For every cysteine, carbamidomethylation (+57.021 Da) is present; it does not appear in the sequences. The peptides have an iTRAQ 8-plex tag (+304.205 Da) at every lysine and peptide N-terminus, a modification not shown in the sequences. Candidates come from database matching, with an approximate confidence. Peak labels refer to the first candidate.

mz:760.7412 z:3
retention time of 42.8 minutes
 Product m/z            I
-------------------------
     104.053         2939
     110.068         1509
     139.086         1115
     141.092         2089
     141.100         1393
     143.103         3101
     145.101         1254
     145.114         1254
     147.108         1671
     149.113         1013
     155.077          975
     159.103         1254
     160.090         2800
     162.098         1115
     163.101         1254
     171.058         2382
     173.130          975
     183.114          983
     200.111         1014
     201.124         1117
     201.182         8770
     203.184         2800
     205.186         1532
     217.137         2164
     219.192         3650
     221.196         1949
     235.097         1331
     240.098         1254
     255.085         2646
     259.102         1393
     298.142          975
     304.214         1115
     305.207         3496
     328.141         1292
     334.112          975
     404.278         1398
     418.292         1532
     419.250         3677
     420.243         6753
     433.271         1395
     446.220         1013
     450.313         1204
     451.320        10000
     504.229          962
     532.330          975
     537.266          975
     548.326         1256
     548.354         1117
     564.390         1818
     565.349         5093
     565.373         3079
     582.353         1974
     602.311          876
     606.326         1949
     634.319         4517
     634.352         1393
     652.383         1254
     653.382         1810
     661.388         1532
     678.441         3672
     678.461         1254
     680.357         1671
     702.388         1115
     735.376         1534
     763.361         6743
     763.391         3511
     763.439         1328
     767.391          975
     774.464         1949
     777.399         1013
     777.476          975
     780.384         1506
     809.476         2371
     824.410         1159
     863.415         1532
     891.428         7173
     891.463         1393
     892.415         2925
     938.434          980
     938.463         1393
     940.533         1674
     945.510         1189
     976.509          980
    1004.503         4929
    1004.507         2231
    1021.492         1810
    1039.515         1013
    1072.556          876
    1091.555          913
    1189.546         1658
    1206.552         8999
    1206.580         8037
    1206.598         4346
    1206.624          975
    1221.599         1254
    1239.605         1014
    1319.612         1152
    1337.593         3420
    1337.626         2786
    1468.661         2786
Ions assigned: 451.320 -> y1 +K, 582.353 -> y2 +M, 420.243 -> b1 +D, 680.357 -> b3 +PY, 767.391 -> b4 +S, 824.410 -> b5 +G, 938.463 -> b6 +N, 1039.515 -> b7 +T, 1239.605 -> b9 +IS, 1021.492 -> b7-H2O, 1221.599 -> b9-H2O, 104.053 -> Imm-M
Ranked matches:
1. DPYSGNTISLFQAMK	90%
Calculated monoisotopic mass: 2279.2081 Da
Error: -2.8 ppm
Bonds covered: 9 of 14
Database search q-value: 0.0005
Protein match: Plectin (Plec, Q9QXS1)
Residues whose order the peaks leave open: P2-Y3, I8-S9, L10-A13

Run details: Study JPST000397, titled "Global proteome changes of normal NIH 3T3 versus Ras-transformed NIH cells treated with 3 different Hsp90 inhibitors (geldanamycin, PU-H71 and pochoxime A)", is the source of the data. Taxonomy: Mus musculus. An isogenic pair of normal and Ras-transformed NIH-3T3 mouse fibroblasts was used to test how three chemically different Hsp90 inhibitors (geldanamycin, PU-H71, pochoxime A) change the proteome, and whether transformed cells are more sensitive. Cells were treated at IC25 doses or with DMSO for 24 h, and the eight conditions were multiplexed with iTRAQ 8-plex in three biological experiments, each fractionated before LC-MS/MS. Sample details: material: cultured fibroblast cells; time: 24 h treatment; medium: DMEM with 10% fetal bovine serum; mixed in run: normal NIH-3T3 and Ras-transformed NIH-3T3 cells treated with vehicle (DMSO), geldanamycin, PU-H71 or pochoxime A. The proteins had been digested by trypsin. These spectra were measured on TripleTOF 5600.